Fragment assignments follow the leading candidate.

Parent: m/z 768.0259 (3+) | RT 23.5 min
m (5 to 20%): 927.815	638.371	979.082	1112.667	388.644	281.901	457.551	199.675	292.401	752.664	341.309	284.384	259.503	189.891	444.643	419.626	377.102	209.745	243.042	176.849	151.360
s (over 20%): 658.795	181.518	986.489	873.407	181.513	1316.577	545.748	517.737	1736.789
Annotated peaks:
y12++	545.748
y14 +PE	1316.577
y14++	658.795
b8	873.407
b9 +I	986.489
Best hit: QRTSDLDGIPEGPGSSNTSGNGR
Assignment confidence: 60%
Neutral mass: 2301.056 Da

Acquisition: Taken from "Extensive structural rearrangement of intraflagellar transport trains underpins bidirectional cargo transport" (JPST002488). This one is from Chlamydomonas reinhardtii. Experimental condition: strain: CC-4422 (dhc1b-3, mt+); genotype: dhc1b-3 temperature-sensitive dynein-2 heavy chain mutant; material: cilia; treatment: 34 °C for 10 hours, in situ DSSO cross-linking; medium: Tris-acetate-phosphate (TAP); extract: DSSO cross-linked peptides, size exclusion chromatography fraction; fraction: SEC C4. For digestion, trypsin was used. What were the spectra measured on? Orbitrap Eclipse.